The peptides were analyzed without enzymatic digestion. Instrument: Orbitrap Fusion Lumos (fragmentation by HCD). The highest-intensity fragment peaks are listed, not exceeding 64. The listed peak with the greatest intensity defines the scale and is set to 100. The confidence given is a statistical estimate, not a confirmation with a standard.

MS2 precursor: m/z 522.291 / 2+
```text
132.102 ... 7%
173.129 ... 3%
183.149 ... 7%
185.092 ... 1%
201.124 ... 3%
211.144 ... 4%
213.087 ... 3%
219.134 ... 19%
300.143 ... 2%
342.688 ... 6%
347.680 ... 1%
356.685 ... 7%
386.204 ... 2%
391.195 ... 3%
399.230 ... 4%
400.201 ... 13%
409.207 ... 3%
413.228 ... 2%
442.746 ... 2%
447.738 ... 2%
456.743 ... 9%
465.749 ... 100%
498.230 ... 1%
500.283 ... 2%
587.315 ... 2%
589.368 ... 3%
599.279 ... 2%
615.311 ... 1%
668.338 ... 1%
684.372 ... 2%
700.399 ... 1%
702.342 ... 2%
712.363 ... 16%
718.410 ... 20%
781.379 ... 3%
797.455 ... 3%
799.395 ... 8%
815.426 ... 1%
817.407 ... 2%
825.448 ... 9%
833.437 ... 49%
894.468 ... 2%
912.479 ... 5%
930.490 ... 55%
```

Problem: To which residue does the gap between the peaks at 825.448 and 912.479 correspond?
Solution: Between the peaks lies a gap of 87.031, matching serine (S), for which the residue mass is 87.032.

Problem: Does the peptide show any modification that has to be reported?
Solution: The answer is no.

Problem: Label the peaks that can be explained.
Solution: y1 +L at 132.102, y2 +S at 219.134, y5 +RTI at 589.368, y6 +E at 718.410, y7 +D at 833.437, y8 +P at 930.490, y8^2 at 465.749, b2 +LP at 211.144, b6 at 712.363, b6^2 at 356.685, b7 +I at 825.448, b7^2 at 413.228, b8 +S at 912.479, b8^2 at 456.743, y2-18 at 201.124, y6-18 at 700.399, y7-18 at 815.426, b6-18^2 at 347.680, b8-18 at 894.468, b8-18^2 at 447.738, a2 at 183.149, a6 at 684.372, a7 at 797.455, int PD-28 at 185.092, int PD at 213.087, int PDER at 498.230, int ERTI at 500.283, int PDERT at 599.279

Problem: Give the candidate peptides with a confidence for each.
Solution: LPDERTISL (0.99)

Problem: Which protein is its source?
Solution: Cleavage stimulation factor subunit 1 (CSTF1, Q05048), residues 370 to 378.